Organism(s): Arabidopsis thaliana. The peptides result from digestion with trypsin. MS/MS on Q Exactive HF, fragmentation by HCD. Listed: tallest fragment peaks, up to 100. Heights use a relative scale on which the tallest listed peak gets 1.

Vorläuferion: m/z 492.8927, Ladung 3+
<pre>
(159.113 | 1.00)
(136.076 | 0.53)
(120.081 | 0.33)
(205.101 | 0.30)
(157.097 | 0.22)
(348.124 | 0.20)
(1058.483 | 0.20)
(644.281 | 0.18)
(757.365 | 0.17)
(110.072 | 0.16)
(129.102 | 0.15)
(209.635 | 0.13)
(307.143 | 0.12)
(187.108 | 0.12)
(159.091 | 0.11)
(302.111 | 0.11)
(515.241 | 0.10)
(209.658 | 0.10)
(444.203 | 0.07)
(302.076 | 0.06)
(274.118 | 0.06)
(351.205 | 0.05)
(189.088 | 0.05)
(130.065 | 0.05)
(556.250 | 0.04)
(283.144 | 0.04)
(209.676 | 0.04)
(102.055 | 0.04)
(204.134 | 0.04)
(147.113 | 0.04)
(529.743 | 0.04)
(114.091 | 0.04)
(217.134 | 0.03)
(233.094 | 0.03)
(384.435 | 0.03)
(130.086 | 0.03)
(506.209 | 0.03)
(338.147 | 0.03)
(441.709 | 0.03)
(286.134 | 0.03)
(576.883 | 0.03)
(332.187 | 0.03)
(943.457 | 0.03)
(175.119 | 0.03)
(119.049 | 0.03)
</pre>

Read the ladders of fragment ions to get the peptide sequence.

Precursor m/z = 492.8927, charge = 3+, neutral mass = 1475.656 Da.

Series: y; read from: C-terminus; start: water plus a proton (19.018):
y1 147.113: +128.095 = K
y2 307.143: +160.030 = C(+57.02)
y3 444.203: +137.060 = H
y4 515.241: +71.038 = A
y5 644.281: +129.040 = E
y6 757.365: +113.084 = L/I
y7 943.457: +186.092 = W
y8 1058.483: +115.026 = D
MH+ minus the last y ion: 418.18 = a gap, left open

These steps get as far as {418.18}DWLEAHC[Carbamidomethyl]K, leaving the gaps open. Any L could be I.

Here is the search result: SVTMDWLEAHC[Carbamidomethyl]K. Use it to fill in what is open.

Gap 418.18 -> SVTM (418.189)
The whole peptide comes to 1475.654 Da, against 1475.656 measured.

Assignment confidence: 0.99
Fragment assignments: 102.055 immonium E, 110.072 immonium H, 129.102 y1-H2O, 130.086 y1-NH3, 147.113 y1, 159.091 immonium W, 159.113 a2, 187.108 b2, 205.101 TM-CO internal, 233.094 TM internal, 274.118 DW-CO internal, 302.111 DW internal, 307.143 y2, 338.147 EAH internal, 348.124 TMD internal, 444.203 y3, 515.241 y4, 529.743 y8(2+), 644.281 y5, 757.365 y6, 943.457 y7, 1058.483 y8